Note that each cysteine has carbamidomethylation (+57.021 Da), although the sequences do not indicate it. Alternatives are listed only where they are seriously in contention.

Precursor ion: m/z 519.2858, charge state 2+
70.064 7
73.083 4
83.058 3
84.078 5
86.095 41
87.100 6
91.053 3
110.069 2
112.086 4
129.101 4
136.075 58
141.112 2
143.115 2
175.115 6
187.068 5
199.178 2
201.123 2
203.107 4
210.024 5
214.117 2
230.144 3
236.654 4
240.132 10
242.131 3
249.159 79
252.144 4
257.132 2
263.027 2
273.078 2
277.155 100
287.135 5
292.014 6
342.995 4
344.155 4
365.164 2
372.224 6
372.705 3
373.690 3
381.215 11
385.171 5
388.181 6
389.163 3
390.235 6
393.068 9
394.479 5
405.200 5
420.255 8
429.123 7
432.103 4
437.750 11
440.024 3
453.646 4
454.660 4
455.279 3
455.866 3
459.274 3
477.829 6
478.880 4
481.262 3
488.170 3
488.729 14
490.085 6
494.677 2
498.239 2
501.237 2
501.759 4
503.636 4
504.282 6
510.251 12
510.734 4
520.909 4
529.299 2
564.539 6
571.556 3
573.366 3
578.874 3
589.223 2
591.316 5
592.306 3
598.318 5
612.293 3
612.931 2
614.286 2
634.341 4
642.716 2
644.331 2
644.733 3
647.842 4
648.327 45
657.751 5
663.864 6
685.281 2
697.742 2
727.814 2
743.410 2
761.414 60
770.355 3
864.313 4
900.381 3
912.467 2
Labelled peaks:
175.12 y1
504.28 y4
591.32 y5
648.33 y6
761.41 y7
381.22 y7^2
437.75 y8^2
277.16 b2
390.24 b3
287.14 y2-17
388.18 y3-17
743.41 y7-18
372.71 y7-17^2
372.22 b3-18
249.16 a2
201.12 int(VT)
86.10 imm(L/I)
112.09 imm(R-17)
136.08 imm(Y)
87.10 imm(L/I) M+1
Peptide matches:
* YLLGSVTER | moderate
* YLIGSVTER | very weak
The I/L forms fit the peaks equally well.

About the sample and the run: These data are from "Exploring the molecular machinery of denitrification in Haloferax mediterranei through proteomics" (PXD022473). Organism(s): Haloferax mediterranei ATCC 33500. Conditions of this sample: strain: R-4 (ATCC 33500); material: membrane fraction (detergent micelles); genotype: wild type; treatment: anaerobic with 50 mM nitrate (denitrifying); time: 6 days anaerobic incubation; medium: 20% salt water with 0.5% yeast extract; extract: Triton X-100 solubilised membrane proteins; method: reversed-phase peptide LC, positive ESI QTOF, Auto MS/MS. The protease used was trypsin. Fragmentation by CID.